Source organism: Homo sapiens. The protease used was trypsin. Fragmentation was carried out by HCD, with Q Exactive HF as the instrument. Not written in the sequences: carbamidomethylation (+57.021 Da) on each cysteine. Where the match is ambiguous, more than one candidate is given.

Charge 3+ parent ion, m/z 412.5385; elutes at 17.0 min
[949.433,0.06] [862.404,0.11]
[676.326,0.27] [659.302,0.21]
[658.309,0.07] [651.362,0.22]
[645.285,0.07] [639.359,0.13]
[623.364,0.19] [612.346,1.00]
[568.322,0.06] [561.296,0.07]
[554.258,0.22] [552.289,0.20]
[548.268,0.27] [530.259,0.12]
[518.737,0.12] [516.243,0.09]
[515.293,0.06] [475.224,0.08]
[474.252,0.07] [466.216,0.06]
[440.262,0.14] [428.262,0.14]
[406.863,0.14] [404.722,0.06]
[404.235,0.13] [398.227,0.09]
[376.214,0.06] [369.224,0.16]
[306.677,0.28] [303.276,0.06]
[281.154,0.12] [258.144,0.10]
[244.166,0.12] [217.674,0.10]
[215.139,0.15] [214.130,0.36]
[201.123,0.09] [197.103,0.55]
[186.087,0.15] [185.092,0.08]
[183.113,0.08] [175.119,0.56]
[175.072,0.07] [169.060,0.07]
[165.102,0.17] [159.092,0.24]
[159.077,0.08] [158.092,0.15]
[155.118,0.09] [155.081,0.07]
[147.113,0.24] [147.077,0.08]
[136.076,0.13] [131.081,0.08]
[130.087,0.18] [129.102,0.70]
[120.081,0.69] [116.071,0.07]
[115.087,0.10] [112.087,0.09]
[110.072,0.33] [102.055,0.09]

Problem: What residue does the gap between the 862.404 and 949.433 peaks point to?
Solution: Here the gap is 87.029, a match for serine (S) with its residue mass of 87.032.

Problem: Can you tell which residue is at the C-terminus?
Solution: K = lysine.

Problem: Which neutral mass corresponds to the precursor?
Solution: Evaluating 3 × (m/z − 1.00728) gives 1234.594 Da.

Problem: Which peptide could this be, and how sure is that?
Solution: KASSWN(deam)REEK, 99%

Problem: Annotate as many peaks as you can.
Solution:
ion	m/z
E immonium	102.055
R-NH3 immonium	112.087
y1-H2O	129.102
y1-NH3	130.087
y1	147.113
W immonium	159.092
b2-NH3	183.113
y2-H2O	258.144
y4²⁺	281.154
precursor-NH3³⁺	406.863
y7-H2O²⁺	466.216
y7²⁺	475.224
y8²⁺	518.737
y9²⁺	554.258
y4	561.296
y5-H2O	658.309
y5-NH3	659.302
y5	676.326
y6	862.404
y7	949.433

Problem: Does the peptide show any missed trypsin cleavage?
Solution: 2, after K1 and R7.